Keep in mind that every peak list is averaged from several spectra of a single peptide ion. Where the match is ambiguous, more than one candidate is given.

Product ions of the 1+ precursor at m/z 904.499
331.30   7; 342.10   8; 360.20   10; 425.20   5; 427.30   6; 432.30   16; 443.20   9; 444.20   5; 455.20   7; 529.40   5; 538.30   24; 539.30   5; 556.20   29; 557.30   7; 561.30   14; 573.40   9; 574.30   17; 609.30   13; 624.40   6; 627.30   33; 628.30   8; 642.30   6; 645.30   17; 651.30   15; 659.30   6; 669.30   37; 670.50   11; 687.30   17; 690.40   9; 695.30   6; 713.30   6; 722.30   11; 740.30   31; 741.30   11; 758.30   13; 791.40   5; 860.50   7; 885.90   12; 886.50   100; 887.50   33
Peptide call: ITEETLAK, secure
Elemental formula: C39H69N9O15
Share of listed intensity explained: 53%
Backbone bonds with an ion: 7 of 7
From protein: Glucose-6-phosphate isomerase (pgi, P0A6T1)
Protein's organism: Escherichia coli
Ions assigned:
432.30 → y4+
455.20 → b4-H2O+
556.20 → b5-H2O+
557.30 → b5-H2O+ iso1
561.30 → y5+
574.30 → b5+
669.30 → b6-H2O+
687.30 → b6+
690.40 → y6+
740.30 → b7-H2O+
741.30 → b7-H2O+ iso1
758.30 → b7+
791.40 → y7+
886.50 → prec-H2O+

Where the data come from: Source organism: Escherichia coli. Fragmentation mode: CID. Fragments were measured at unit resolution, so match them within 0.5 m/z.